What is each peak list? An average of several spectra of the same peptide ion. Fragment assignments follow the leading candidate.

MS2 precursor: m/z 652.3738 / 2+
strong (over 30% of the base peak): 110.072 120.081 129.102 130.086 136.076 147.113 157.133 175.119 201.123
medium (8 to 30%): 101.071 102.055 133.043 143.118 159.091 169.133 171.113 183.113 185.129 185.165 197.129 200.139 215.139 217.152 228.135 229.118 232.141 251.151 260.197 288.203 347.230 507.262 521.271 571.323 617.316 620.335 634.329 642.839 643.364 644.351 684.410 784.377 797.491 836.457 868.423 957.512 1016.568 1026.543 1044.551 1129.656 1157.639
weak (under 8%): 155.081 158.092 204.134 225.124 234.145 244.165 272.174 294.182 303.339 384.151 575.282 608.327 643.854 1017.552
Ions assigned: 147.113: y1 | 260.197: y2 | 347.230: y3 | 507.262: y4 | 620.335: y5 | 571.323: b5 | 684.410: b6 | 797.491: b7 | 957.512: b8 | 1044.551: b9 | 1157.639: b10 | 129.102: y1-H2O | 130.086: y1-NH3 | 155.081: b2-H2O | 1026.543: b9-H2O | 1016.568: a9 | 1129.656: a10 | 643.364: precursor-H2O++ | 643.854: precursor-NH3++ | 102.055: immonium E | 133.043: immonium C(cam)
First choice: ATRLEILC[Carbamidomethyl]SLK, probability 0.99
Formula: C56H102N16O17S
Theoretical neutral mass: 1302.7330 Da
Bond coverage: 6 of 10
Stretches of unproven order: A1-E5

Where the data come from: Sample organism: Escherichia coli. The fragments were produced by HCD.